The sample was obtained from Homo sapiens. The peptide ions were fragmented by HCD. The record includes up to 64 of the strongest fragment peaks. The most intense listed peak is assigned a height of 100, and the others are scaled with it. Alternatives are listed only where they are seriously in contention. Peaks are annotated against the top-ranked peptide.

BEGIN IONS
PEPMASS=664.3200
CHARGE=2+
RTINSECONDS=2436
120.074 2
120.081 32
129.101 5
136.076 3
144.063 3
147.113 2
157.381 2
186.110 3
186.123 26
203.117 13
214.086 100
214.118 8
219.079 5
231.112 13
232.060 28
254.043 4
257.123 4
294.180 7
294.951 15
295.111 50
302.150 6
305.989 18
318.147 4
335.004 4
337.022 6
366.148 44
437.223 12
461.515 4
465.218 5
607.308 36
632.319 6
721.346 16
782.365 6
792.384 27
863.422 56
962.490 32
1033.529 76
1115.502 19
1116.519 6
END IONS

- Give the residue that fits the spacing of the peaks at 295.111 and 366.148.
  Gap 71.037: alanine (A), residue mass 71.037.

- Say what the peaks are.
  147.113	y1 +K
294.180	y2 +F
607.308	y5 +PSE
792.384	y7 +AN
863.422	y8 +A
962.490	y9 +V
1033.529	y10 +A
295.111	b2 +FM[Oxidation]
366.148	b3 +A
465.218	b4 +V
129.101	y1-H2O
231.112	b2-CH4SO
302.150	b3-CH4SO
437.223	a4
632.319	precursor-CH4SO(2+)
219.079	int. M[Oxidation]A
257.123	int. AAN
318.147	int. M[Oxidation]AV
120.081	F immonium

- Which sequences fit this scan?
  FM[Oxidation]AVAANPSEFK
Certainty: firm, 99%

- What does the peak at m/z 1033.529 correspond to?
  Ion: y10. m/z: 1033.529. Corresponds to the last 10 residues (AVAANPSEFK), charge 1+.

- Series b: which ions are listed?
  b2, b3 and b4.